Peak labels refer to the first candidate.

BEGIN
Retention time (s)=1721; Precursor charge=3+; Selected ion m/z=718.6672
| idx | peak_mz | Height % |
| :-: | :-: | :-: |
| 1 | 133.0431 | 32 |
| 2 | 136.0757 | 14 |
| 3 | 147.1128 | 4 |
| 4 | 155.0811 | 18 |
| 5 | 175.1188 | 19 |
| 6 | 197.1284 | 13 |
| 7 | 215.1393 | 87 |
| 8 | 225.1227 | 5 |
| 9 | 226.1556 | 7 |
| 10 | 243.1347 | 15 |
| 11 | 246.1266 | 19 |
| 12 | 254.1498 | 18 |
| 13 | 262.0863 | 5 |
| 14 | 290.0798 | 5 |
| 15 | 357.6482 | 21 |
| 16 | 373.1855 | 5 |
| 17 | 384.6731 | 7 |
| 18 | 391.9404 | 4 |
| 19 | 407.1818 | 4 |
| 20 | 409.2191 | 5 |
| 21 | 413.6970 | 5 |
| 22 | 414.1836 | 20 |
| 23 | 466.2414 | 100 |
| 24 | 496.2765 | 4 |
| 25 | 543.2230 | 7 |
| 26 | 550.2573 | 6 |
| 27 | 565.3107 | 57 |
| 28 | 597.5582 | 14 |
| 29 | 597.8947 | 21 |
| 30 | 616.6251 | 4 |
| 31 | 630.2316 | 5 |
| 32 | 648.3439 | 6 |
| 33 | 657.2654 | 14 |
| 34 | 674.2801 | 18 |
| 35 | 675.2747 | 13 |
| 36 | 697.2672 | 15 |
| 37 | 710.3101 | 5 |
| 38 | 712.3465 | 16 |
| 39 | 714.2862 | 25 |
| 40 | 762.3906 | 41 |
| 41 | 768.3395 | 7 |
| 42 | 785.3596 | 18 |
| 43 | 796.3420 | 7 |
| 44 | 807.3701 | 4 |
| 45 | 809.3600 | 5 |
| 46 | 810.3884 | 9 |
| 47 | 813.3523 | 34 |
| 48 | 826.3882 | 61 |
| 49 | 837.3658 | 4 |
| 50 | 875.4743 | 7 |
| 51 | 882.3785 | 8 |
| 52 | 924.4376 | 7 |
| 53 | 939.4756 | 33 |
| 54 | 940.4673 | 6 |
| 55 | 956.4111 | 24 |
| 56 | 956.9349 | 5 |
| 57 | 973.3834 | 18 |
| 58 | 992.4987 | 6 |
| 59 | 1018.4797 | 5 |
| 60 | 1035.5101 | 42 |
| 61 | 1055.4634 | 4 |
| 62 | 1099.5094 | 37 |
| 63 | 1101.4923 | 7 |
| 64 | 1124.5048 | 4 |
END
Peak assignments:
175.12	y1
409.22	y3
466.24	y4
565.31	y5
712.35	y6
826.39	y7
413.70	y7++
939.48	y8
1099.51	y9
550.26	y9++
243.13	b2
496.28	b5
785.36	b7
956.41	b9
648.34	y6-CH4SO
762.39	y7-CH4SO
809.36	y7-NH3
875.47	y8-CH4SO
1035.51	y9-CH4SO
225.12	b2-H2O
882.38	b8-NH3
215.14	a2
155.08	int(PG)
254.15	int(PGV)
262.09	int(NM[Oxidation])
290.08	int(C[Carbamidomethyl]E)
414.18	int(PGVC[Carbamidomethyl])
543.22	int(PGVC[Carbamidomethyl]E)
657.27	int(PGVC[Carbamidomethyl]EN)
133.04	immonium C(cam)
Putative peptide: EIPGVC[Carbamidomethyl]ENGVC[Carbamidomethyl]INM[Oxidation]VGSFR
How sure: confident, 99%
Modified residues: carbamidomethylation on C6, carbamidomethylation on C11 and oxidation on M14; Elemental formula: C89H144N26O30S3; Precursor mass error: +4.4 ppm; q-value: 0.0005; Protein match: Fibrillin-1 (FBN1, P35555); Organism: Homo sapiens; Observed mass: 2152.980 Da; Residues whose order the peaks leave open: E1-I2, P3-V5, C6-E7, N8-G9, S17-F18

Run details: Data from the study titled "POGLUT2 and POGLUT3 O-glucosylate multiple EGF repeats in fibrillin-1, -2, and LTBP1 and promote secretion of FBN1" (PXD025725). The specimen is from Homo sapiens. Recorded for this sample: strain: HEK293T; material: recombinant protein purified from conditioned medium; genotype: wild type; protein: FBN1 C-terminal fragment. The enzyme used for digestion was trypsin. The measurements used Q Exactive as the mass spectrometer and HCD for fragmentation.